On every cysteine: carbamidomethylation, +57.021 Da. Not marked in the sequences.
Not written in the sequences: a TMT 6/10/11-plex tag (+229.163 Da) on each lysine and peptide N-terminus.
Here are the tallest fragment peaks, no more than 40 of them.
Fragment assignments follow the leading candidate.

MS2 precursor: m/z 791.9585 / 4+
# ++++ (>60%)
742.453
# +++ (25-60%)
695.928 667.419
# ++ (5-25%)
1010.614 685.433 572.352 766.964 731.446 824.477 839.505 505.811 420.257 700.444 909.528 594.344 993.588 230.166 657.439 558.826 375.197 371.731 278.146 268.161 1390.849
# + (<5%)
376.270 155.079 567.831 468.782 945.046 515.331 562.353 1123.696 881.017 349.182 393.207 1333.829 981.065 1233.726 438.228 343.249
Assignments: 376.27 = y1; 700.44 = y4; 1010.61 = y7; 505.81 = y7(2+); 1123.70 = y8; 562.35 = y8(2+); 1333.83 = y10; 667.42 = y10(2+); 1390.85 = y11; 695.93 = y11(2+); 731.45 = y12(2+); 766.96 = y13(2+); 824.48 = y14(2+); 881.02 = y15(2+); 909.53 = y16(2+); 945.05 = y17(2+); 343.25 = b1; 515.33 = b3; 572.35 = b4; 685.43 = b5; 742.45 = b6; 839.51 = b7; 420.26 = y5-17(2+); 993.59 = y7-17; 657.44 = a5; 155.08 = int. GP; 268.16 = int. LGP; 349.18 = int. GPPP; 393.21 = int. PPPT; 438.23 = int. PPTAA; 230.17 = tag ion
Matches: {"LTAGLGPPPTAAAGLDAAGPLLPGRPQVK": 0.99}
PTMs: only the fixed ones; Chemical formula: C138[13C]8H244N36[15N]2O39; Monoisotopic mass: 3163.8487 Da; Precursor mass error: -13.8 ppm; Bond coverage: 18 of 28; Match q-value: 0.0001; Protein's organism: Mus musculus; Order not shown by the fragments: T2-A3, P8-A12, P20-L21, P23-R25, P26-V28

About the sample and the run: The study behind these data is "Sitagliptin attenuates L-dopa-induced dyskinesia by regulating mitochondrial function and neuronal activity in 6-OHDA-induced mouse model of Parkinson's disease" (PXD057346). Organism(s): Mus musculus. The digesting enzyme was trypsin. Instrument = Orbitrap Exploris 240; fragmentation = HCD.